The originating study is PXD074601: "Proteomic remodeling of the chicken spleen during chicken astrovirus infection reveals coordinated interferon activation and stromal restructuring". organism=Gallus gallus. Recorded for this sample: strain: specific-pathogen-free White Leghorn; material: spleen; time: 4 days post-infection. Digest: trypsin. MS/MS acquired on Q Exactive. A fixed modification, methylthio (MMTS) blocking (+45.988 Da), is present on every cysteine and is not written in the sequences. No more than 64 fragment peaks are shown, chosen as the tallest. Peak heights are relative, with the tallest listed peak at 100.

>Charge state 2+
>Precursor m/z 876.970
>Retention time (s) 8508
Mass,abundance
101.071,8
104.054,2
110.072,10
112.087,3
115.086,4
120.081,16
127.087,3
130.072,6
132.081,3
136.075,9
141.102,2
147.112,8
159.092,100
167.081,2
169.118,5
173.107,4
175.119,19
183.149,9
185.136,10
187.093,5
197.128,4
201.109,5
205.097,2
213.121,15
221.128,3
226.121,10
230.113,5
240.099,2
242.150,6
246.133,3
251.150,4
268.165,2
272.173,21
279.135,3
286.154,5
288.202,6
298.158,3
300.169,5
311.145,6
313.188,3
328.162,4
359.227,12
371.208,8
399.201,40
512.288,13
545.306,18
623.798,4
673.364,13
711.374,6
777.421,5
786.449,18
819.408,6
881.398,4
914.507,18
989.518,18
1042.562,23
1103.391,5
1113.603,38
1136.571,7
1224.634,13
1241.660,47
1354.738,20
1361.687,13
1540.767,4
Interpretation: [Acetyl]-AVWIQAQQLQGEALR
Estimated probability: 0.99
Molecular formula: C78H125N23O23
Calculated mass: 1751.9319 Da
Bond coverage: 11 of 14
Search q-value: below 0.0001
Observed mass: 1751.925 Da
Stretches of unproven order: A1-V2, G11-A13
Annotated peaks:
imm Q 101.071
imm R-NH3 112.087
imm W 159.092
y1 175.119
b2 213.121
int IQ 242.150
int WI-CO 272.173
int VW 286.154
y2 288.202
int WI 300.169
int IQA 313.188
int QAQ 328.162
a3 371.208
b3 399.201
b4 512.288
y5 545.306
y6 673.364
b6 711.374
y7 786.449
y8 914.507
y9 1042.562
y10 1113.603
y11-NH3 1224.634
y11 1241.660
y12 1354.738